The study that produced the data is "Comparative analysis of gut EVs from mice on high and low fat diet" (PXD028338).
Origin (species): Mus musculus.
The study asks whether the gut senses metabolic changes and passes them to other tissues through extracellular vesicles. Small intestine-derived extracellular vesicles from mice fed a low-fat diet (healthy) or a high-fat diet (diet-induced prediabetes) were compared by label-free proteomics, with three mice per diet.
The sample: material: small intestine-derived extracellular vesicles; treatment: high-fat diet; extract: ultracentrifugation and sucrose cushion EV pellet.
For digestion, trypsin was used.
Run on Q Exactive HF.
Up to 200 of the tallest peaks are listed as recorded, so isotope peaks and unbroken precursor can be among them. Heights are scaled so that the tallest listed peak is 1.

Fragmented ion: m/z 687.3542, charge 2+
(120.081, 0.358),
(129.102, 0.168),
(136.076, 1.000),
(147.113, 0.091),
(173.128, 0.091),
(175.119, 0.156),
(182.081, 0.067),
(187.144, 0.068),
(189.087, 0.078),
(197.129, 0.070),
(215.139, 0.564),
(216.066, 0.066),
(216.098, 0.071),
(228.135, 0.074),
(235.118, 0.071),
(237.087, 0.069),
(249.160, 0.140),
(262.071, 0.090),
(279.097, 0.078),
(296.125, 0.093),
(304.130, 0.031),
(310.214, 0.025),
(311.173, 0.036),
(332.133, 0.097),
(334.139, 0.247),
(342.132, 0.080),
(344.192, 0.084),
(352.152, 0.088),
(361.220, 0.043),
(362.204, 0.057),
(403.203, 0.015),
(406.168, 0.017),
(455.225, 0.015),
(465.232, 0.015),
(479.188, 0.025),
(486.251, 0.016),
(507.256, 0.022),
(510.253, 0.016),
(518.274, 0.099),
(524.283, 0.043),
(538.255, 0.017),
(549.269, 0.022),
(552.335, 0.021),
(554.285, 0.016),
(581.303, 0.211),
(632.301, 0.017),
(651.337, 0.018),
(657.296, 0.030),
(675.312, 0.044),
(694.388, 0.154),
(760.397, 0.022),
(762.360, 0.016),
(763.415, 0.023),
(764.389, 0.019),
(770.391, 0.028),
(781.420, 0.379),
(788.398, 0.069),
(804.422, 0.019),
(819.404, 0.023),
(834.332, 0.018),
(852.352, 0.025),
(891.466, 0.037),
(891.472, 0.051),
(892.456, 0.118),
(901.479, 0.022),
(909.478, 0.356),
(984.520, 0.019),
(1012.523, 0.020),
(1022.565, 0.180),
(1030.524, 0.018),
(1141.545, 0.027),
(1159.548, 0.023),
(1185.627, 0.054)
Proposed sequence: TIEELRLDDNR
Confidence: high, 95%
Modified residues: none | Monoisotopic mass: 1372.6947 Da | Mass error: -0.6 ppm | Share of listed intensity explained: 17% | Neutral mass: 1372.694 Da | Residues whose order the peaks leave open: T1-I2, L7-N10
Peak annotations:
175.119: y1
187.144: a2
197.129: b2-H2O
215.139: b2
507.256: y8-NH3^2
632.301: y5
770.391: y6-H2O
788.398: y6
901.479: y7
1012.523: y8-H2O
1030.524: y8
1141.545: y9-H2O
1159.548: y9